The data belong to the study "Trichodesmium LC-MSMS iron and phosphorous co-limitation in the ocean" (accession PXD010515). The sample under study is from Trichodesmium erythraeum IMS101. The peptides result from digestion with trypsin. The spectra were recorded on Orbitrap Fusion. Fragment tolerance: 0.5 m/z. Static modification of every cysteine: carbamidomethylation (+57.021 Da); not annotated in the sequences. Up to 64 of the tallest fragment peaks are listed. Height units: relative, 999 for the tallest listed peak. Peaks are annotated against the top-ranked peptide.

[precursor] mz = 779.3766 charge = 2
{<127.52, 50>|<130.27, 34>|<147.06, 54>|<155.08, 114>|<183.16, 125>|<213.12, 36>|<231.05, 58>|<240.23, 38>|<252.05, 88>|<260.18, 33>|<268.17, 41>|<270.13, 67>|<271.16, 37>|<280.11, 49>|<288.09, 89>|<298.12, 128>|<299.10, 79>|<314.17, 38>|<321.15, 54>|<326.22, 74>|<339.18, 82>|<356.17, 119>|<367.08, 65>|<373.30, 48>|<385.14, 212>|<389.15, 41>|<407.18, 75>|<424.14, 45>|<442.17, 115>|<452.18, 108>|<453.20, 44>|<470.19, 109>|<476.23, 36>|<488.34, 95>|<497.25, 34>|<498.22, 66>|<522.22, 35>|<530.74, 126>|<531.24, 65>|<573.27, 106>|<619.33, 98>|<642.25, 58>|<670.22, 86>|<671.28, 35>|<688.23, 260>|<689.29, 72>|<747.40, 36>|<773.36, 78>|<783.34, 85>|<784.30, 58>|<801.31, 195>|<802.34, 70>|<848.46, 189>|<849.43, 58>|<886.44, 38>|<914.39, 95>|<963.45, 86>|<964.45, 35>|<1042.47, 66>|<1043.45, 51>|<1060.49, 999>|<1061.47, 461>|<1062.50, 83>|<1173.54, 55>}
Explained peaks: 147.06 [y1], 373.30 [y3], 488.34 [y4], 619.33 [y5], 747.40 [y6], 848.46 [y7], 963.45 [y8], 1060.49 [y9], 530.74 [y9(2+)], 1173.54 [y10], 231.05 [b2], 288.09 [b3], 385.14 [b4], 498.22 [b5], 356.17 [y3-NH3], 213.12 [b2-H2O], 270.13 [b3-H2O], 367.08 [b4-H2O], 470.19 [a5], 783.34 [a8], 849.43 [y7+i], 964.45 [y8+i], 1061.47 [y9+i]
Sequence: DDGPLPDTQMDLIK
Posterior probability: 99%
Other candidates: none found
Mods: none
Backbone bonds with an ion: 11 of 13
Protein match: ornithine cyclodeaminase (Tery_4659, Q10VU6)
Position in protein: 602-615
Organism: Trichodesmium erythraeum
Measured neutral mass: 1556.739 Da
Order taken from the database: none